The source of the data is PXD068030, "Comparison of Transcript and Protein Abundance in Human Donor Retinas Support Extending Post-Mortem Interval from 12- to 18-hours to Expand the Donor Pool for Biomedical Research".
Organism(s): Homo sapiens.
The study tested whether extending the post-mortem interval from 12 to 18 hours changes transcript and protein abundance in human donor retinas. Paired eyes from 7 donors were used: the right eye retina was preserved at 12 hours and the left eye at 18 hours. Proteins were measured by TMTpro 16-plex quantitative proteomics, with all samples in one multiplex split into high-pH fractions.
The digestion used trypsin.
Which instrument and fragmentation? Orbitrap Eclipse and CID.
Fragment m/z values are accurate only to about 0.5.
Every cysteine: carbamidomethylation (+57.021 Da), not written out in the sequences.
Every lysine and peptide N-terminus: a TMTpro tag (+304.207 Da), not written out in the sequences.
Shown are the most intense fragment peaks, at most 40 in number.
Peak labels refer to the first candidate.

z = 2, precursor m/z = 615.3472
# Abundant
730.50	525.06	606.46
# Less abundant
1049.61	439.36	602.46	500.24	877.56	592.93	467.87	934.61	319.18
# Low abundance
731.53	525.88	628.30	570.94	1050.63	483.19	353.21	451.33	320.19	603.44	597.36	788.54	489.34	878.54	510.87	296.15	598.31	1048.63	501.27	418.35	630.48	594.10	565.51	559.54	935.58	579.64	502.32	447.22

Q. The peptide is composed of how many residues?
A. 8 residues in total.

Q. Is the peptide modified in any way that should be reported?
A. Modifications to report: none.

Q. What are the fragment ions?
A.
296.15 → y2 +NY
353.21 → y3 +G
500.24 → y4 +F
628.30 → y5 +Q
418.35 → b1 +L
489.34 → b2 +A
602.46 → b3 +I
730.50 → b4 +Q
877.56 → b5 +F
934.61 → b6 +G
1048.63 → b7 +N
483.19 → y4-NH3
606.46 → parent-H2O++
501.27 → y4 iso1
603.44 → b3 iso1
731.53 → b4 iso1
878.54 → b5 iso1
935.58 → b6 iso1

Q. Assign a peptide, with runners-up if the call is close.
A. LAIQFGNY (99%)

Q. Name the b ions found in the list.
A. b1, b2, b3, b4, b5, b6 and b7.

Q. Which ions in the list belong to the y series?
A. y2, y3, y4 and y5.

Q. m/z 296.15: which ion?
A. Peak m/z 296.15 -> y2: the last 2 residues (NY), charge 1+.